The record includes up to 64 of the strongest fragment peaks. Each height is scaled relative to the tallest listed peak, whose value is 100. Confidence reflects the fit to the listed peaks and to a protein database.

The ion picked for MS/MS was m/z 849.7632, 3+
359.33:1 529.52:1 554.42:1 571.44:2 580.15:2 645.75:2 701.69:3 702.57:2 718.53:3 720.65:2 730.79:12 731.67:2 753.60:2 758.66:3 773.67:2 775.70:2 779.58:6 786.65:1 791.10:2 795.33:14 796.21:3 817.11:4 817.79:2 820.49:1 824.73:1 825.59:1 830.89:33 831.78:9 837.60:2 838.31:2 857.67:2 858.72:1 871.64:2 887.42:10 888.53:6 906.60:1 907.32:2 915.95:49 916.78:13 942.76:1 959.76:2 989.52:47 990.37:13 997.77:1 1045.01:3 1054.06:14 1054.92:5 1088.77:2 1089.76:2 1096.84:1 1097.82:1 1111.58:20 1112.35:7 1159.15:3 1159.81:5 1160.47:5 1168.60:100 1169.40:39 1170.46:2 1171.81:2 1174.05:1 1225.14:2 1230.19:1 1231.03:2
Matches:
1) VINDEFGLAEGLMTTVHATTATQK (near certain, 99%)
PTMs: none
Precursor error: -0.3 ppm
Intensity explained: 26%
Cleavages seen: 6 of 23
Neutral mass: 2546.268 Da
Assigned peaks:
730.79	y14++
795.33	y15++
830.89	y16++
887.42	y17++
915.95	y18++
571.44	b5+
718.53	b6+
1159.15	y22-H2O++

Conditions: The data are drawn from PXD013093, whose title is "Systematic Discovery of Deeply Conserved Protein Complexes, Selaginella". Sample source (organism): Selaginella moellendorffii. The sample: run type: fraction series; material: green tissue; extract: native protein extract, size exclusion chromatography; fraction: SEC fraction 23. Protease: trypsin. MS instrument: Orbitrap Fusion Lumos. Fragment m/z values are accurate only to about 0.5.